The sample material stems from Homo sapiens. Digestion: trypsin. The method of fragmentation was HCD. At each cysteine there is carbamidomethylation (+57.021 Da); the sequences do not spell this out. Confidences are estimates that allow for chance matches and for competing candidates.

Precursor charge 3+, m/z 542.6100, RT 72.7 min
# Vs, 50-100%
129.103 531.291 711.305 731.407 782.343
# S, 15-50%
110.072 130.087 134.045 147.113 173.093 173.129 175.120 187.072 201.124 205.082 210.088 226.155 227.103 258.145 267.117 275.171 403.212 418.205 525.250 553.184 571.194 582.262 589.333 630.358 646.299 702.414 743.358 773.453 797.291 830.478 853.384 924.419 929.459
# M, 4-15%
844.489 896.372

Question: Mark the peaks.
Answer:
b6: 711.305
y1-H2O: 129.103
b7: 782.343
y6: 702.414
y5: 589.333
y1: 147.113
y7: 773.453
b8: 853.384
b9: 924.419
y2-NH3: 258.145
y2: 275.171
b5: 582.262
y1-NH3: 130.087
y8: 844.489

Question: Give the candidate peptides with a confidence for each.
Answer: [Gln->pyro-Glu]-QRQEGEAAALNTVQK
Reliability: strong, 90%

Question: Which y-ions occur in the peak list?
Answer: y1, y2, y5, y6, y7 and y8.

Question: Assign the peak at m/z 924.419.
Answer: The ion b9 accounts for m/z 924.419: the first 9 residues (QRQEGEAAA), charge 1+.

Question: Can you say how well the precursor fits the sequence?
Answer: m/z (calc) = 542.6129; error = -5.4 ppm.

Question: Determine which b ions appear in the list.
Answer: b5, b6, b7, b8 and b9.